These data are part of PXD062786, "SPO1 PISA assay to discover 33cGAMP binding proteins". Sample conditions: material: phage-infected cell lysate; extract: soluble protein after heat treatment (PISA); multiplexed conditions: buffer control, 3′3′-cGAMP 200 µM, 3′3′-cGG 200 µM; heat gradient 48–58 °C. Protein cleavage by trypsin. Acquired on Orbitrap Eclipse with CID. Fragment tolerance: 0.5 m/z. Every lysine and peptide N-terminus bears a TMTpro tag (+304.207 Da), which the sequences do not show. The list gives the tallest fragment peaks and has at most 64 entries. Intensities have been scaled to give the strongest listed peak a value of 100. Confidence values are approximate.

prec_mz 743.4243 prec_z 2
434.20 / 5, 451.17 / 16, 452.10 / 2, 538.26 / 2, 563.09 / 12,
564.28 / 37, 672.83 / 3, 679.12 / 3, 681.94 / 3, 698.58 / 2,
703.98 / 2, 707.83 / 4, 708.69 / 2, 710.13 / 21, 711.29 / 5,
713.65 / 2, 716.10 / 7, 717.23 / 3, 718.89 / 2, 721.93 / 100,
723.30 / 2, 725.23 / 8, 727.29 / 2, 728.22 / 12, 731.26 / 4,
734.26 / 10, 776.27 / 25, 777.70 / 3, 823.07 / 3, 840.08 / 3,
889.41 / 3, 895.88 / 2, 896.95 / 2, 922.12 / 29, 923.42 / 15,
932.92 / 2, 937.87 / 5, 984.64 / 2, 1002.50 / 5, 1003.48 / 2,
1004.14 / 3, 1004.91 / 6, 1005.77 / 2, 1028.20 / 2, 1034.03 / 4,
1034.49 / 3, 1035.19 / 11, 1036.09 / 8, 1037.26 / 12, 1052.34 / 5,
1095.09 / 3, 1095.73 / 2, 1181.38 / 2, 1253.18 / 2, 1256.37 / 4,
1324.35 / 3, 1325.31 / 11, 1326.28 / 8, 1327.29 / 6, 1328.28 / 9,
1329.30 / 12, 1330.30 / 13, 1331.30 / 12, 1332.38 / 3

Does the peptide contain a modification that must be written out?
No.

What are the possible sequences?
EEFPDLK
Conf.: near certain, 99%

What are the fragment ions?
* 451.17 = y1
* 452.10 = y1 13C
* 563.09 = b2
* 564.28 = y2
* 679.12 = y3
* 710.13 = b3
* 711.29 = b3 13C
* 734.26 = precursor-H2O^2
* 776.27 = y4
* 922.12 = b5
* 923.42 = y5
* 1034.49 = y6-H2O
* 1035.19 = b6
* 1036.09 = b6 13C
* 1052.34 = y6

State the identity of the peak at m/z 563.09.
The ion b2 gives the peak at m/z 563.09; it corresponds to the first 2 residues (EE), charge 1+.

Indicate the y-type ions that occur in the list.
y1, y2, y3, y4, y5 and y6.

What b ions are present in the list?
b2, b3, b5 and b6.

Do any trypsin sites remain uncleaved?
Zero.